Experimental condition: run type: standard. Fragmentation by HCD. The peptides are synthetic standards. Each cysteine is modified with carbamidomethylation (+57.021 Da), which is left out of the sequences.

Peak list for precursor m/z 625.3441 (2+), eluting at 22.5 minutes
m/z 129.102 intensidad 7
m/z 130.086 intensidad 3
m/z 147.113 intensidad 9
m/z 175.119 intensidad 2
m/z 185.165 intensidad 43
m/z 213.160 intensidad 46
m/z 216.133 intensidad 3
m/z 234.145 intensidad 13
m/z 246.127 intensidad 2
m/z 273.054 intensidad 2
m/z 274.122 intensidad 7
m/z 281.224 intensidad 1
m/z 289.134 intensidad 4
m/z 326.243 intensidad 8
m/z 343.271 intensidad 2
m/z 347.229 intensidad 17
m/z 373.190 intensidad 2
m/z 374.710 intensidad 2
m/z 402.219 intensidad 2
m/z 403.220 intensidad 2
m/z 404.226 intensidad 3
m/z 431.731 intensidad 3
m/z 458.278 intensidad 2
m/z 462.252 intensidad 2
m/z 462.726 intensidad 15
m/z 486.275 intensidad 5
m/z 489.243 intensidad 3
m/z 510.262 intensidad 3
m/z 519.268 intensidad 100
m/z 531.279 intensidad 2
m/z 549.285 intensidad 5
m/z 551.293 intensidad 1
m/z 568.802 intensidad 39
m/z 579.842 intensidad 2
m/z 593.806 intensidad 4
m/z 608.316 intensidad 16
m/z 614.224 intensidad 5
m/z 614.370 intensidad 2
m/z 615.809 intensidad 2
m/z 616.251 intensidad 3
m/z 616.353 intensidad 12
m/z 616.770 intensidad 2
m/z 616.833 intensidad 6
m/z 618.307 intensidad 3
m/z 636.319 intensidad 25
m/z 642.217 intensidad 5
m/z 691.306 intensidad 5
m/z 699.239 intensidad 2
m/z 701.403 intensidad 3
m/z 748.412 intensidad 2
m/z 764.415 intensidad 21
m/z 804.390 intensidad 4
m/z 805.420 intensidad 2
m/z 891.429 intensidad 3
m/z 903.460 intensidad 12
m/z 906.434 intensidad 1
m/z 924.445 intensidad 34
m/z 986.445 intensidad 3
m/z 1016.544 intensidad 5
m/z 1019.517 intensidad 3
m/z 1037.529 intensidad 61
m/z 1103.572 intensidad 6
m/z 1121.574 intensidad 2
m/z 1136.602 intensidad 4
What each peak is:
- y1-H2O, 129.102
- y1-NH3, 130.086
- y1, 147.113
- a2, 185.165
- b2, 213.160
- y2-H2O, 216.133
- y2, 234.145
- internal-LC-CO, 246.127
- internal-LC, 274.122
- internal-CK, 289.134
- b3, 326.243
- y3, 347.229
- internal-VLC, 373.190
- internal-LCK, 402.219
- a4, 458.278
- y4, 462.252
- y8 2+, 462.726
- b4, 486.275
- y9-H2O 2+, 510.262
- y9 2+, 519.268
- y5-H2O, 531.279
- y5, 549.285
- y10 2+, 568.802
- b5, 614.370
- prec-NH3 2+, 616.833
- y6-H2O, 618.307
- y6, 636.319
- b6, 701.403
- y7, 764.415
- b8, 903.460
- y8-H2O, 906.434
- y8, 924.445
- b9, 1016.544
- y9-H2O, 1019.517
- y9, 1037.529
- b10, 1103.572
- y10, 1136.602
Plausible peptides:
1) IVLCKSSDLSK	0.99
Formula: C53H96N14O18S
Cleavages seen: 10 of 10
Precursor neutral mass: 1248.674 Da